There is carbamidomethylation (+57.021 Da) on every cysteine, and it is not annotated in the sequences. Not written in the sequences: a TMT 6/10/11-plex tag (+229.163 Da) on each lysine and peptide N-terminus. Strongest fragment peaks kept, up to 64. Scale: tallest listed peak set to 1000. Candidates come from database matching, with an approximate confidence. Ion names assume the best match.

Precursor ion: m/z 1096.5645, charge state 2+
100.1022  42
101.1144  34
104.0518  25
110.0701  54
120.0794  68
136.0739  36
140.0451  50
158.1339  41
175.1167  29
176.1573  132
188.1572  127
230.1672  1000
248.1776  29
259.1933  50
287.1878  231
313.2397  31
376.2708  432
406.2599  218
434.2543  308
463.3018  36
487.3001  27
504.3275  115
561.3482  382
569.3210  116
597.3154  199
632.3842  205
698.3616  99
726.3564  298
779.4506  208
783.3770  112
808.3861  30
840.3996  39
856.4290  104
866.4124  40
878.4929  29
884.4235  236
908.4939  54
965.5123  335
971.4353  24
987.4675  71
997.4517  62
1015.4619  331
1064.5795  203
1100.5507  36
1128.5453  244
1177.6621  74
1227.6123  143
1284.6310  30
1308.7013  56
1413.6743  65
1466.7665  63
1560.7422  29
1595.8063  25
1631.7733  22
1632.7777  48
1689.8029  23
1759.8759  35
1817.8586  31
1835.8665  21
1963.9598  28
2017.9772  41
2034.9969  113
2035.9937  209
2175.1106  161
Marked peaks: 376.2708: y1 +K | 504.3275: y2 +Q | 561.3482: y3 +G | 632.3842: y4 +A | 779.4506: y5 +F | 908.4939: y6 +E | 965.5123: y7 +G | 1064.5795: y8 +V | 1177.6621: y9 +I | 1308.7013: y10 +M | 1466.7665: y12 +GT | 1595.8063: y13 +E | 287.1878: b1 +G | 434.2543: b2 +F | 597.3154: b3 +Y | 726.3564: b4 +E | 783.3770: b5 +G | 884.4235: b6 +T | 1015.4619: b7 +M | 1128.5453: b8 +I | 1227.6123: b9 +V | 1284.6310: b10 +G | 1413.6743: b11 +E | 1560.7422: b12 +F | 1631.7733: b13 +A | 487.3001: y2-NH3 | 866.4124: b6-H2O | 997.4517: b7-H2O | 259.1933: a1 | 406.2599: a2 | 569.3210: a3 | 698.3616: a4 | 856.4290: a6 | 987.4675: a7 | 1100.5507: a8 | 104.0518: imm M | 120.0794: imm F | 136.0739: imm Y | 230.1672: tag ion
Proposed peptide: GFYEGTMIVGEFAGQK (probable)
Intensity explained: 82%
Cleavages seen: 15 of 15
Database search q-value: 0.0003
Protein: leucine--tRNA ligase (NEMVEDRAFT_v1g107058, A7S766)
Neutral mass: 2191.114 Da
Order taken from the database: none

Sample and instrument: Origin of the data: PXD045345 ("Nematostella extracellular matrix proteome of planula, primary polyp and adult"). Sampled organism(s): Nematostella vectensis. Sample conditions: material: decellularized mesoglea (extracellular matrix). Proteins were subjected to digestion with trypsin. Acquisition was done on Q Exactive.